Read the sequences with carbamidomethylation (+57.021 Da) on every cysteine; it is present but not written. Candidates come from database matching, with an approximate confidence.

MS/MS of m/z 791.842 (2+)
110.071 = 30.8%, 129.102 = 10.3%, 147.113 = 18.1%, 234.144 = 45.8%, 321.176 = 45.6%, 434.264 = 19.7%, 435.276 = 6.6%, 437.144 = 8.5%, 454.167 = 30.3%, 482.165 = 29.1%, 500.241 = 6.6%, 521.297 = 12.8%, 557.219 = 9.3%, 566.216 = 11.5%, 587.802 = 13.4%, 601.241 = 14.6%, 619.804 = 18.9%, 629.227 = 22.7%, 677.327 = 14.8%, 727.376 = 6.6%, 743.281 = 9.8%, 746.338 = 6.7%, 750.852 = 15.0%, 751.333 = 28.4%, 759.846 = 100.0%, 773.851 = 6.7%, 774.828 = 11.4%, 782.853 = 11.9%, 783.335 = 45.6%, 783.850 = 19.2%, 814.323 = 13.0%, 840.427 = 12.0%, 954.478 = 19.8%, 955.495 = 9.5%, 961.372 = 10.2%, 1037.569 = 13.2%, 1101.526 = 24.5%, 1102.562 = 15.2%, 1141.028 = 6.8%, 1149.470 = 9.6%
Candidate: DNDHFNAM[Oxidation]TSLSSK (prob. 99%)
Elemental formula: C64H99N19O26S
Explained intensity: 69%
Backbone bonds with an ion: 10 of 13
Protein: Intermembrane lipid transfer protein VPS13A (VPS13A, Q96RL7)
Location: 1924-1937
Neutral mass: 1581.669 Da
Order not fixed by the main ion series: D1-D3, M8-T9
Marked peaks:
759.846: precursor-CH4SO²⁺
234.144: y2
321.176: y3
783.335: precursor-NH3²⁺
110.071: immonium H
482.165: b4
1101.526: y10
629.227: b5
954.478: y9
434.264: y4
619.804: y11²⁺
147.113: y1
601.241: a5
587.802: y11-CH4SO²⁺
814.323: b7
521.297: y5
840.427: y8
782.853: precursor-H2O²⁺
566.216: b10-H2O²⁺
129.102: y1-H2O
743.281: b6

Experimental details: Species sampled: Homo sapiens. The digest was prepared with trypsin. Which fragmentation method? HCD.